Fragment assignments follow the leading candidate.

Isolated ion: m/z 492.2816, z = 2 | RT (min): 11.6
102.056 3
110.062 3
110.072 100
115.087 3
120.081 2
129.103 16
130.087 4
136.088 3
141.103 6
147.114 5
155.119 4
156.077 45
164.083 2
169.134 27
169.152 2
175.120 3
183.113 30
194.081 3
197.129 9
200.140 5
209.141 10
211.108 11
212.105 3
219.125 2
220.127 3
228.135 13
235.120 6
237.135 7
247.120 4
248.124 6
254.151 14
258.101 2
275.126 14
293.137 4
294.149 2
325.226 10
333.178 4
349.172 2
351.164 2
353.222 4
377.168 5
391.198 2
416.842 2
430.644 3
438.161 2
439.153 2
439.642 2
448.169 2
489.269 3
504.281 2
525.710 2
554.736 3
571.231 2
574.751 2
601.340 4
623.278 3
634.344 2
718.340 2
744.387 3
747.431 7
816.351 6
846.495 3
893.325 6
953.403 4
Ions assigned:
Imm-E 102.056
Imm-H 110.072
y1-18 129.103
y1-17 130.087
y1 147.114
a2 209.141
b2-18 219.125
b2 237.135
y3 333.178
y6 634.344
y7 747.431
y8 846.495
Likeliest peptide: HVLTSIGEK
Chance of being right: 99%
Calculated mass: 982.5447 Da; Intensity explained: 35%; Cleavages seen: 5 of 8; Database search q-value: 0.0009; Neutral mass: 982.549 Da; Stretches of unproven order: T4-I6, G7-E8

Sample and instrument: The sample derives from Saccharomyces cerevisiae. Sample conditions: material: mitochondria; genotype: fmp40 deletion; method: Orbitrap Exploris 480, DDA positive mode. Digested with trypsin. The technique used to fragment the peptides was HCD.